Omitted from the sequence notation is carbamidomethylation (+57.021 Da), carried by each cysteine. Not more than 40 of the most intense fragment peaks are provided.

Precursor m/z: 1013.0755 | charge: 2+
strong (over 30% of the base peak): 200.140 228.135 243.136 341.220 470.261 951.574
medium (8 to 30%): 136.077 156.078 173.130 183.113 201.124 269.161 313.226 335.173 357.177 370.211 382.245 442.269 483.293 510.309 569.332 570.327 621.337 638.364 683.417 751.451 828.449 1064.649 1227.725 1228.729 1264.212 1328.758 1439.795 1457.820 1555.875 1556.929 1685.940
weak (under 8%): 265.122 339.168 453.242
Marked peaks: y1 +H (156.08), y2 +I (269.16), y3 +I (382.25), y4 +Q (510.31), y5 +Q (638.36), y6 +L (751.45), y8 +SI (951.57), y9 +I (1064.65), y10 +Y (1227.73), y11 +T (1328.76), y13 +VQ (1555.88), b2 +NL (228.14), b3 +L (341.22), b4 +E (470.26), b5 +V (569.33), y5-NH3 (621.34), y12-NH3 (1439.80), b4-NH3 (453.24), a2 (200.14), a3 (313.23), a4 (442.27), int(IS-CO) (173.13), int(IS-H2O) (183.11), int(IS) (201.12), int(LE) (243.14), int(TY) (265.12), int(EVQ-H2O) (339.17), int(EVQ) (357.18), int(LQQ) (370.21), int(ILQQ) (483.29), imm. Y (136.08), y10 13C (1228.73)
What it could be:
- NLLEVQTYISILQQIIH: very strong, 99%
Mods: none
Matched intensity: 91%
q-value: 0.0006
Protein: Filensin (BFSP1, Q12934)
Location: 179-195
Taxon: Homo sapiens
Order taken from the database: N1-L2, S10-I11

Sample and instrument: The analysed material came from Homo sapiens. Lens regions homogenized and split into water-soluble, urea-soluble and urea-insoluble fractions; reduced, alkylated, trypsin-digested, STAGE-tip cleaned; nanoLC C18 90-min gradient, Q Exactive Plus, data-dependent HCD MS/MS. Sample conditions: material: lens fiber cells; extract: urea-insoluble fraction; lens region: outer nucleus. Digestion enzyme: trypsin. Precursors were fragmented using HCD.